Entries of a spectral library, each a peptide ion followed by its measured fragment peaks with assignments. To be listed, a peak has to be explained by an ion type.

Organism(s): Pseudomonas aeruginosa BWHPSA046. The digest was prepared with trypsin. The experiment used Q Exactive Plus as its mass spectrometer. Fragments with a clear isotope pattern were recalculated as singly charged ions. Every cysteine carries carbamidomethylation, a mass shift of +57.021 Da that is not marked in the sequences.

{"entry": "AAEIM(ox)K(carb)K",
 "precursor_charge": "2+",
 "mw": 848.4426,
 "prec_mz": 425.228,
 "masses": [84.045, 84.082, 86.097, 102.055, 115.087, 129.103, 143.082, 147.113, 318.210, 465.247, 561.302, 578.333, 690.352, 707.369],
 "heights": [20, 38, 65, 26, 100, 32, 85, 14, 7, 8, 13, 12, 23, 10],
 "label": ["imm(E-H2O)", "imm(K-NH3)", "imm(L/I)", "imm(E)", "a2", "y1-H2O", "b2", "y1", "y2", "y3", "y4-NH3", "y4", "y5-NH3", "y5"]}
Conf.: fairly high